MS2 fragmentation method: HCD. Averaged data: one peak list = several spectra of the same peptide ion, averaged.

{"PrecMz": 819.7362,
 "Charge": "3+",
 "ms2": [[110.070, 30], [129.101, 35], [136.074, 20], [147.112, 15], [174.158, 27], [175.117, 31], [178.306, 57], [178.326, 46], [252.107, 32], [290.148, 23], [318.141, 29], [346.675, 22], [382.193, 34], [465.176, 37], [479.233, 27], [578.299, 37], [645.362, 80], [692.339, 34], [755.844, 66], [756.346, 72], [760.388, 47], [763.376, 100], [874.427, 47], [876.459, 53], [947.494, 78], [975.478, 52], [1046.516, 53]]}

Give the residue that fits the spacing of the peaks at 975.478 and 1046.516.
A difference of 71.038 is observed; it matches alanine (A), residue mass 71.037.

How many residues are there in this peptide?
Length: 22 residues.

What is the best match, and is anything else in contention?
HNINVNAIAPGYM[Oxidation]ATNN[Deamidated]TQQLR 0.98

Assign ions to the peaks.
- imm(H), 110.070
- imm(Y), 136.074
- y1, 175.117
- b2, 252.107
- int. PGY, 318.141
- b6 2+, 346.675
- b7 2+, 382.193
- int. PGYM[Oxidation], 465.176
- b4, 479.233
- b5, 578.299
- y5, 645.362
- b6, 692.339
- y13 2+, 755.844
- y13 2+ iso1, 756.346
- y6, 760.388
- b7, 763.376
- y7, 874.427
- b8, 876.459
- b9, 947.494
- y8, 975.478
- y9, 1046.516

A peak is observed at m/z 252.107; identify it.
At m/z 252.107: b2, corresponding to the first 2 residues (HN), charge 1+.

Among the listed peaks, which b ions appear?
b2, b4, b5, b6, b7, b8 and b9.

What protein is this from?
2-dehydro-3-deoxy-D-gluconate 5-dehydrogenase (kduD, P37769), residues 179 to 200.